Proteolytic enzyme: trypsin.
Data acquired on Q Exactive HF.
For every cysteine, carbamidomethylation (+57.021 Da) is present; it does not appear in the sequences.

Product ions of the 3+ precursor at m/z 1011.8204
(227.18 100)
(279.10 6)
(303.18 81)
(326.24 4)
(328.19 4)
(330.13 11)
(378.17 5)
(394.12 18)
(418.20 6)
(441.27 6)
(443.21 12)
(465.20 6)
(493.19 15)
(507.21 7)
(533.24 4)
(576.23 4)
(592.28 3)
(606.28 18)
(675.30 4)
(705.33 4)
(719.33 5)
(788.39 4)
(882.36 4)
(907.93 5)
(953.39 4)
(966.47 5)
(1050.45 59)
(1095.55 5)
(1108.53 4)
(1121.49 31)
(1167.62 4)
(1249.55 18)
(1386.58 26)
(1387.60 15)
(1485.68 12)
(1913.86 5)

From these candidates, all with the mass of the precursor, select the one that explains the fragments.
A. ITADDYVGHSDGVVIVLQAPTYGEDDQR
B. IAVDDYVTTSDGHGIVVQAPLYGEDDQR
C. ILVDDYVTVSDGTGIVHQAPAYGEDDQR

C, sequence ILVDDYVTVSDGTGIVHQAPAYGEDDQR.

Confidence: 99%
Peaks accounted for:
| m/z | ion |
|---|---|
| 303.18 | y2 |
| 418.20 | y3 |
| 533.24 | y4 |
| 882.36 | y7 |
| 953.39 | y8 |
| 1050.45 | y9 |
| 1121.49 | y10 |
| 1249.55 | y11 |
| 1386.58 | y12 |
| 1485.68 | y13 |
| 1108.53 | y21++ |
| 227.18 | b2 |
| 326.24 | b3 |
| 441.27 | b4 |
| 279.10 | internal-DY |
| 328.19 | internal-LVD |
| 330.13 | internal-VDD |
| 378.17 | internal-DYV |
| 394.12 | internal-DDY |
| 443.21 | internal-LVDD |
| 493.19 | internal-VDDY |